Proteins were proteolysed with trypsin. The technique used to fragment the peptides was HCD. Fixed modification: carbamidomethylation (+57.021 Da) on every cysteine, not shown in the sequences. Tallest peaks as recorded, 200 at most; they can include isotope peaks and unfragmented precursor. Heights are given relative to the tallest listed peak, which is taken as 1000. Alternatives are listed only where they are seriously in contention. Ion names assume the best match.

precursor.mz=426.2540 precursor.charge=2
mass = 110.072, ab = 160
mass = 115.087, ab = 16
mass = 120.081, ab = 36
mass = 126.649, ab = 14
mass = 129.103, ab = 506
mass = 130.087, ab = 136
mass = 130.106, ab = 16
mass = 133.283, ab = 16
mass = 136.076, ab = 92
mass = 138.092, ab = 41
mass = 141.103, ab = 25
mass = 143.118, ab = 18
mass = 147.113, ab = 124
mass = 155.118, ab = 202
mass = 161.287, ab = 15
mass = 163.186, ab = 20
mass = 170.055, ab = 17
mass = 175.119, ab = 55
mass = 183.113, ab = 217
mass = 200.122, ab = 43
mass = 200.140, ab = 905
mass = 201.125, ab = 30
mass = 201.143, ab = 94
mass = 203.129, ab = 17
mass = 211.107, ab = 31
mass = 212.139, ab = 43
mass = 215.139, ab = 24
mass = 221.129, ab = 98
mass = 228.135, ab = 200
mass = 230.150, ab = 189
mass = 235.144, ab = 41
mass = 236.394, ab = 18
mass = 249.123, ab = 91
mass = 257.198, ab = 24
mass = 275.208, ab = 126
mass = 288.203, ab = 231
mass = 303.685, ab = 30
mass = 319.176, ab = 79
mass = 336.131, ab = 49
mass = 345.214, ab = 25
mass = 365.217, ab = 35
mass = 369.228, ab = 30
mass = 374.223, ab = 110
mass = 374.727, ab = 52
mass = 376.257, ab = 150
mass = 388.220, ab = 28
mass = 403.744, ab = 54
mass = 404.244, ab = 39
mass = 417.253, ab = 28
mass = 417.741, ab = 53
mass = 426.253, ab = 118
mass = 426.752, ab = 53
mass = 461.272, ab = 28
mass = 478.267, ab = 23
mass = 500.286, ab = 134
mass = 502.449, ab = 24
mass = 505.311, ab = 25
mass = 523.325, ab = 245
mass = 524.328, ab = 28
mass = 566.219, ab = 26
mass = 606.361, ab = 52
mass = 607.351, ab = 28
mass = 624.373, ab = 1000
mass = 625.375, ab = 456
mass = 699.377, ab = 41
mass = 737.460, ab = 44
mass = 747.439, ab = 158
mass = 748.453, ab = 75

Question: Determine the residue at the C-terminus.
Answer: Lysine, symbol K.

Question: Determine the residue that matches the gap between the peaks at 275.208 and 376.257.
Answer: The gap comes to 101.049. The residue that fits is threonine (T), residue mass 101.048.

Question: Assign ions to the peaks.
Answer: 120.081 -> imm F; 129.103 -> y(1)-H2O; 130.087 -> y(1)-NH3; 130.106 -> y(1)-H2O iso1; 147.113 -> y(1); 200.140 -> a(2); 201.143 -> a(2) iso1; 211.107 -> b(2)-NH3; 212.139 -> int. TK-H2O; 215.139 -> int. LT; 221.129 -> int. TF-CO; 228.135 -> b(2); 230.150 -> int. TK; 249.123 -> int. TF; 257.198 -> y(2)-H2O; 275.208 -> y(2); 303.685 -> y(5)-H2O++; 369.228 -> y(6)++; 376.257 -> y(3); 417.253 -> parent-H2O++; 417.741 -> parent-NH3++; 426.253 -> parent++; 426.752 -> parent++ iso1; 478.267 -> int. TFTK; 505.311 -> y(4)-H2O; 523.325 -> y(4); 524.328 -> y(4) iso1; 606.361 -> y(5)-H2O; 607.351 -> y(5)-NH3; 624.373 -> y(5); 625.375 -> y(5) iso1; 737.460 -> y(6)

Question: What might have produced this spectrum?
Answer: NLTFTKK [99%]

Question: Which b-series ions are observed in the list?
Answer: b2.